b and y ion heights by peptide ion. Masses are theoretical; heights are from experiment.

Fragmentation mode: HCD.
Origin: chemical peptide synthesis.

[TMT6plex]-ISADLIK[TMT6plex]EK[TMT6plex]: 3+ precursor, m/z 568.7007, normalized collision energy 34
343.254(28) = b1; 376.276(18) = y1; 430.286(5) = b2; 431.792(12) = y3 2+; 488.334(10) = y4 2+; 501.323(3) = b3;
505.318(10) = y2; 544.876(100) = y5 2+; 600.392(8) = b7 2+; 602.389(4) = y6 2+; 616.350(34) = b4; 637.908(5) = y7 2+;
664.913(7) = b8 2+; 681.424(27) = y8 2+; 729.434(4) = b5; 842.518(2) = b6; 862.576(3) = y3

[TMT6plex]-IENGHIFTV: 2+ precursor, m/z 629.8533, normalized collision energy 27
110.071(4) = imm. H; 219.134(9) = y2; 343.254(2) = b1; 366.202(7) = y3; 390.714(100) = b5 2+; 447.256(87) = b6 2+;
472.297(1) = b2; 479.286(1) = y4; 520.790(57) = b7 2+; 571.314(34) = b8 2+; 616.345(1) = y5; 643.361(9) = b4;
780.420(24) = b5; 893.504(15) = b6; 1040.573(1) = b7

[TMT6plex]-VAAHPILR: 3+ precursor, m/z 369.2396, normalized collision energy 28
175.119(12) = y1; 249.674(65) = y4 2+; 288.203(19) = y2; 304.690(14) = b4 2+; 318.203(3) = y5 2+; 329.239(6) = b1;
389.240(1) = y7 2+; 400.276(27) = b2; 401.287(26) = y3; 409.758(1) = b6 2+; 471.313(100) = b3; 498.340(82) = y4;
608.372(10) = b4

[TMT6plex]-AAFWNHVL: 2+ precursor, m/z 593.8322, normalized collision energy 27
231.170(3) = y2; 368.229(5) = y3; 372.244(1) = b2; 478.751(100) = b6 2+; 482.272(1) = y4; 519.313(4) = b3;
528.285(54) = b7 2+; 705.392(4) = b4; 819.435(33) = b5; 956.494(3) = b6

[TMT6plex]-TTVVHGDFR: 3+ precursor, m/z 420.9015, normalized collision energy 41
175.119(29) = y1; 316.151(8) = y5 2+; 322.187(100) = y2; 331.218(30) = b1; 432.266(84) = b2; 437.214(2) = y3;
494.236(15) = y4; 531.334(37) = b3; 630.402(7) = b4; 631.295(10) = y5; 730.363(2) = y6

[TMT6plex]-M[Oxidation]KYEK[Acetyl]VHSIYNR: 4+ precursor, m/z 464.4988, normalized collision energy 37
175.119(48) = y1; 253.154(5) = b2 2+; 289.162(7) = y2; 334.686(10) = b3 2+; 356.198(5) = b6 3+; 395.204(50) = y6 2+;
444.738(12) = y7 2+; 452.225(43) = y3; 505.301(29) = b2; 529.791(43) = y8 2+; 565.309(37) = y4; 594.312(25) = y9 2+;
652.341(100) = y5; 675.844(24) = y10 2+; 789.400(80) = y6; 888.469(31) = y7